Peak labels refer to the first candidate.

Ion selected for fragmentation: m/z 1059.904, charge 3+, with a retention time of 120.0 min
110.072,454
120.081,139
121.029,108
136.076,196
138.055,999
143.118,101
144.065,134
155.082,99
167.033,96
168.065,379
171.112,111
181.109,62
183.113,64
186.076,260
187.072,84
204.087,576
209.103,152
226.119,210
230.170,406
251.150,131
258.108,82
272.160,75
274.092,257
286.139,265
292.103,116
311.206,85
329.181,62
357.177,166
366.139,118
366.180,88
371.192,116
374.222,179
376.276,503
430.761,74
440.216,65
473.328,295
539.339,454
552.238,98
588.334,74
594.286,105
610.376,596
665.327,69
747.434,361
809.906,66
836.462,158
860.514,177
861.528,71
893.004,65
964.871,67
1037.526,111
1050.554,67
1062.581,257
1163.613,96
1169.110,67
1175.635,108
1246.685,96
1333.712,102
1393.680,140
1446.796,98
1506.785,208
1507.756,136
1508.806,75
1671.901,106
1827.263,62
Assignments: 376.28 is y1 | 539.34 is y2 | 610.38 is y3 | 747.43 is y4 | 374.22 is y4++ | 860.51 is y5 | 430.76 is y5++ | 1062.58 is y7 | 588.33 is y8++ | 1246.69 is y9 | 1333.71 is y10 | 1446.80 is y11 | 1671.90 is y14 | 836.46 is y14++ | 893.00 is y15++ | 171.11 is b2 | 286.14 is b3 | 357.18 is b4 | 1050.55 is b11 | 1393.68 is b14 | 1506.79 is b15 | 143.12 is a2 | 329.18 is a4 | 155.08 is PG internal | 181.11 is AH-CO internal | 187.07 is AD internal | 209.10 is AH internal | 226.12 is PGA internal | 251.15 is HL internal | 258.11 is ADA internal | 272.16 is TAV internal | 371.19 is ADAL internal | 110.07 is immonium H | 136.08 is immonium Y | 230.17 is intact tag
Proposed sequence: VADALTTAVAHLDDLPGALSALSDLHAYK(+229.16) - 99%
Elemental formula: C139[13C]4H230N35[15N]O45
Calculated mass: 3176.6920 Da
Explained intensity: 57%

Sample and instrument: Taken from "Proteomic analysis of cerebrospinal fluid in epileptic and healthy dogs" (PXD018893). Species: Canis lupus familiaris. CSF proteins (35 µg) reduced, alkylated, acetone-precipitated, trypsin-digested, TMT sixplex labelled with pooled internal standard; nanoLC on 50 cm PepMap C18, 120 min gradient, Q Exactive Plus positive mode DDA Top8 with HCD. Recorded for this sample: material: cerebrospinal fluid. Enzymatic digestion was performed using trypsin. Instrument used: Q Exactive Plus.